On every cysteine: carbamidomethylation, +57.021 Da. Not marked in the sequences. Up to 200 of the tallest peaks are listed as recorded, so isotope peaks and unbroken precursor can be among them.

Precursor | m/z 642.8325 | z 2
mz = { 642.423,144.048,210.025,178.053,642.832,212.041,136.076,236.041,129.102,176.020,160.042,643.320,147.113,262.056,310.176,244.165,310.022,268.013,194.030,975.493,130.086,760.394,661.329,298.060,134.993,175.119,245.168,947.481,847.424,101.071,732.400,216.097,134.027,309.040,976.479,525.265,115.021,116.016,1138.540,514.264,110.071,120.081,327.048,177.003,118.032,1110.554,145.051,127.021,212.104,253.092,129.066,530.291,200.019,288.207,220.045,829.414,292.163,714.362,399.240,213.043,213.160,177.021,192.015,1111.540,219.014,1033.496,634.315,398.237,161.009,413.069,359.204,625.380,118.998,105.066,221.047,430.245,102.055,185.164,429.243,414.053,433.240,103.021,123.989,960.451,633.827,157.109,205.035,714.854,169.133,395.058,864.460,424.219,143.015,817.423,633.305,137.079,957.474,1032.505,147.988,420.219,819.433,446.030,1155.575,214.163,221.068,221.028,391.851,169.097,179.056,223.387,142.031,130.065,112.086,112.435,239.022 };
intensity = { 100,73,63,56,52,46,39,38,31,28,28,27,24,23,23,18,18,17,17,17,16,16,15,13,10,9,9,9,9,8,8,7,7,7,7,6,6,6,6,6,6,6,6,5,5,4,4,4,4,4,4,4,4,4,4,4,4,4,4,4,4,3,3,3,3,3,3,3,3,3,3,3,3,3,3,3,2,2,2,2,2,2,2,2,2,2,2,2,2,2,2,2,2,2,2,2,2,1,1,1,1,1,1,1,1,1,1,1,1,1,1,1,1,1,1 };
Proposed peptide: RVEEFVSQYK, probability 0.99
Mass error: -0.4 ppm
Intensity explained: 28%
Cleavages seen: 6 of 9
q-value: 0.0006
Observed mass: 1283.650 Da
Stretches of unproven order: R1-E4
Fragment annotation:
101.07 imm(Q)
102.06 imm(E)
112.09 imm(R-NH3)
120.08 imm(F)
129.10 y1-H2O
130.09 y1-NH3
136.08 imm(Y)
137.08 imm(Y) M+1
147.11 y1
292.16 y2-H2O
310.18 y2
424.22 b7^2+
514.26 b4
525.27 y4
633.83 precursor-H2O^2+
634.32 precursor-NH3^2+
642.83 precursor^2+
661.33 b5
732.40 a6
760.39 b6
819.43 a7
829.41 b7-H2O
847.42 b7
957.47 b8-H2O
975.49 b8
1110.55 y9-H2O
1111.54 y9-NH3
1138.54 b9

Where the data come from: Enzymatic digestion was performed using trypsin. Which instrument? Orbitrap Fusion. Charge deconvolution was applied to those fragments whose charge was readable.